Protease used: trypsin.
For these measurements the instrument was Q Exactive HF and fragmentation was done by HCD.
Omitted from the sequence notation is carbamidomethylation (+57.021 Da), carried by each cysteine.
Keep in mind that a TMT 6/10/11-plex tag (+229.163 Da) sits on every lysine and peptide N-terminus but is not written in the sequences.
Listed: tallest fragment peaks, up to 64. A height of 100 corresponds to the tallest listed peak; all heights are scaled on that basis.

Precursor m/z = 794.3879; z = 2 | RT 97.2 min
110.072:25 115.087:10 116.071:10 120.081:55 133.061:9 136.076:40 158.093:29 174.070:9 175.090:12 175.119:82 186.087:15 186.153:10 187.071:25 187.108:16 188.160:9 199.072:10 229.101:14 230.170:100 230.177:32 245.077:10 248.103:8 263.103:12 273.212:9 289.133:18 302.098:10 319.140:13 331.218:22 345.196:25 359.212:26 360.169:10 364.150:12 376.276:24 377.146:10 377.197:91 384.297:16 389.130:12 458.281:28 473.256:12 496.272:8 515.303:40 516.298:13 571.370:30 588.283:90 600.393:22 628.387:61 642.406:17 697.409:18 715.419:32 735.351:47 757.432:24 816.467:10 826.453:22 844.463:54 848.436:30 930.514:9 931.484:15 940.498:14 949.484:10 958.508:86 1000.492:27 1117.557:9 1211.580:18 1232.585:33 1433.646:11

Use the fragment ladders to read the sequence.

The neutral mass is 1586.761 Da for the 2+ precursor at m/z 794.3879.

y series from the C-terminal end, starting value H2O + H+ (19.018):
y1 175.119: +156.101 = R
y3 377.197: +202.078 = maybe A + M, or D + S, or T + T; order not shown
y 1000.492: +623.295 = an unresolved gap
Final y -> MH+: 587.28 = an unresolved gap

The b ions, taken from the N-terminus, build up from a proton (1.007):
b1 359.212: +358.205 = E with the terminal +229.16
b2 473.256: +114.044 = N
b3 588.283: +115.027 = D
b4 735.351: +147.068 = F
b5 848.436: +113.085 = L/I
b6 949.484: +101.048 = T
b8 1211.580: +262.096 = maybe D + F, or M + M; order not shown
Delta (MH+ - H2O - last b): 358.18 = an unresolved gap

Putting the steps together: ENDFLT(262.096 Da)(202.078 Da)R. This is not a full sequence. L stands for leucine or isoleucine, which have the same mass.

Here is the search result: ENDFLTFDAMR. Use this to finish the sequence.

The gap of 262.096 is FD, calculated 262.095.
The gap of 202.078 is AM, calculated 202.078.
The whole peptide comes to 1586.760 Da, against 1586.761 measured.

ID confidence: very strong
Interpreted peaks: y1 at 175.119, y3 at 377.197, y8 at 1000.492, b1 at 359.212, b2 at 473.256, b3 at 588.283, b4 at 735.351, b5 at 848.436, b6 at 949.484, b8 at 1211.580, y1-NH3 at 158.093, y2-NH3 at 289.133, y3-NH3 at 360.169, a1 at 331.218, internal-TFD at 364.150, internal-NDF at 377.146, Imm-F at 120.081, tag ion at 230.170